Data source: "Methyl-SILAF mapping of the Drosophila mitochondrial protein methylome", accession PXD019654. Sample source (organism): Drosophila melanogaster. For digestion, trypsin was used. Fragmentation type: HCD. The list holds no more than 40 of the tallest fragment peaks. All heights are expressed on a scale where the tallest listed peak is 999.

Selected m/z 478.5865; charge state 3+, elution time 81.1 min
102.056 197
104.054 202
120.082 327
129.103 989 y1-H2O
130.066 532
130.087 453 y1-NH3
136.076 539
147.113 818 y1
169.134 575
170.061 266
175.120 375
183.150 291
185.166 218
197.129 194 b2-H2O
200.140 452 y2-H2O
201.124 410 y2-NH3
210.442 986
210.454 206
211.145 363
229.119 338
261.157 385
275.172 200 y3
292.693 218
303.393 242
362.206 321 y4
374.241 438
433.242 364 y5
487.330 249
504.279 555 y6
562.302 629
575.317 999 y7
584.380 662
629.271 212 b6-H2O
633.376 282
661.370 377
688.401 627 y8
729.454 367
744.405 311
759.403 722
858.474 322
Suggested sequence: LTGC(cam)QSVIAAASGAK
Match probability: 99%
Modified residues: carbamidomethylation on C4; Elemental formula: C59H104N18O21S; Calculated monoisotopic mass: 1432.7344 Da; Share of listed intensity explained: 38%; Protein's organism: Drosophila melanogaster; Measured neutral mass: 1432.738 Da; Residues the ladder does not order: L1-V7, G13-A14
Looks chimeric with: LREYVTSPIINK/3 at m/z 478.28, with y2 261.157, y3 374.241, b4 562.302, y5 584.380, b5 661.370